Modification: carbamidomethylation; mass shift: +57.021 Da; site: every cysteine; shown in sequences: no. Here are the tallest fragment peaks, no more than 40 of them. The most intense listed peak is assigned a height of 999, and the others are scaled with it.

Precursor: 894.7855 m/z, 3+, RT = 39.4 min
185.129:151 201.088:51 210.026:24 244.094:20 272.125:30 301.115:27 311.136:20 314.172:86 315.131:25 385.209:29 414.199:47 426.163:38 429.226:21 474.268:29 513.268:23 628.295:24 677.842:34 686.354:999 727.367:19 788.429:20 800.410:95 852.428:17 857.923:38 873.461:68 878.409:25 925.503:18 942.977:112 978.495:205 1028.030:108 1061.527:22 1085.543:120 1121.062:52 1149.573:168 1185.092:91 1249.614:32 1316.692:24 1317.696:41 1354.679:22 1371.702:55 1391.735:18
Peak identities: 185.129 b2+, 201.088 internal AE, 244.094 internal GAD, 272.125 internal AEA, 314.172 b3+, 315.131 internal AGAD, 385.209 b4+, 414.199 internal NAVE, 474.268 y4+, 513.268 b6+, 628.295 b7+, 677.842 y13-NH3++, 686.354 y13++, 727.367 b8+, 788.429 y7+, 800.410 y15++, 857.923 y16++, 942.977 y18++, 978.495 y19++, 1028.030 y20++, 1061.527 y10+, 1085.543 y21++, 1121.062 y22++, 1149.573 y23++, 1185.092 y24++, 1249.614 y25++, 1354.679 y13-NH3+, 1371.702 y13+
Best match: LAEAGADVAVADLDPGRSGETVNAVER - 99%
Modifications: none; Monoisotopic mass: 2681.3257 Da; Mass error: +3.4 ppm; Share of listed intensity explained: 89%; Bonds covered: 14 of 26; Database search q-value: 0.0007; From protein: 3-oxoacyl-[acyl-carrier-protein] reductase (fabG, A0A0S4KU73); Residues whose order the peaks leave open: L1-A2, V10-A11, L13-D14, P15-R17, S18-E20, T21-N23, A24-R27

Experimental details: The sample was prepared from Candidatus Nitrospira inopinata. The protease here was trypsin. Acquired on Q Exactive HF with HCD.